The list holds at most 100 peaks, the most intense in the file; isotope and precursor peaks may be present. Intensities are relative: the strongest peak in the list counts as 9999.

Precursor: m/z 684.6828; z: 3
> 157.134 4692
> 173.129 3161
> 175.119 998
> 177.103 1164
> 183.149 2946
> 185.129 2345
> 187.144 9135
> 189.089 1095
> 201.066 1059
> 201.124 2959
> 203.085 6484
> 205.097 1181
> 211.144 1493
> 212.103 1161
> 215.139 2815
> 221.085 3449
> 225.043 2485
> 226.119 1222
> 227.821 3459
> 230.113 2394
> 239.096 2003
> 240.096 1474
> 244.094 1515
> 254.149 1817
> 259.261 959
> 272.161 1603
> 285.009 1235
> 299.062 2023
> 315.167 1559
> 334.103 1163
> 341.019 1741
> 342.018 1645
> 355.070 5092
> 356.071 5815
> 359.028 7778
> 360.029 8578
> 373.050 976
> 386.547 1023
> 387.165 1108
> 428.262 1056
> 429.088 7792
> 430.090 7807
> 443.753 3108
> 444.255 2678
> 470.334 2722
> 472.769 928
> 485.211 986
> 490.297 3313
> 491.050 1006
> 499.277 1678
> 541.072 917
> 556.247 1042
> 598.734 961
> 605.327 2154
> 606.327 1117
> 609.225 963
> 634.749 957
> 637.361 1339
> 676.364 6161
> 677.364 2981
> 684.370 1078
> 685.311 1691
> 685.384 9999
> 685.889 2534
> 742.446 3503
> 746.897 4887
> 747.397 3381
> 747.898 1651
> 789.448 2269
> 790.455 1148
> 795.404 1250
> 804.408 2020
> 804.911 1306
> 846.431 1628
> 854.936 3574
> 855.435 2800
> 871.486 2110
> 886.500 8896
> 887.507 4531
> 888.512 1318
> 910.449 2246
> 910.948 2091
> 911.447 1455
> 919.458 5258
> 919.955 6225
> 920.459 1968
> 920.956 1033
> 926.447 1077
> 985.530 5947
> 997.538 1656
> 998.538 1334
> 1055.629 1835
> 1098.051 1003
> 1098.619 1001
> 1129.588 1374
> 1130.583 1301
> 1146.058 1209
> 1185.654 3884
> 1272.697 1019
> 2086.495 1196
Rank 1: TLETDGYQAIQITTGERR
Confidence: very likely, 90%
Modified residues: none
Explained intensity: 22%
Bond coverage: 6 of 17
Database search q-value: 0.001
Order not shown by the fragments: T1-L2, G6-Y7, Q8-R17
Annotated peaks: 175.119 y1, 187.144 a2, 215.139 b2, 499.277 y4-H2O, 746.897 y13++, 747.397 y13++ M+1, 747.898 y13++ M+2, 795.404 y14-H2O++, 804.408 y14++, 804.911 y14++ M+1, 846.431 y15-NH3++, 854.936 y15++, 855.435 y15++ M+1, 910.449 y16-H2O++, 910.948 y16-H2O++ M+1, 911.447 y16-H2O++ M+2, 919.458 y16++, 919.955 y16++ M+1, 920.459 y16++ M+2, 920.956 y16++ M+3, 1272.697 y11
Likely co-fragmented peptide: AISLNEGNTPLIK/2 at m/z 685.39, with 185.129 b2, 272.161 b3, 470.334 y4, 742.446 y7, 871.486 y8, 985.530 y9, 1098.619 y10, 1185.654 y11

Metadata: Proteolysis was carried out with trypsin. Analysis was carried out on Orbitrap Exploris 240.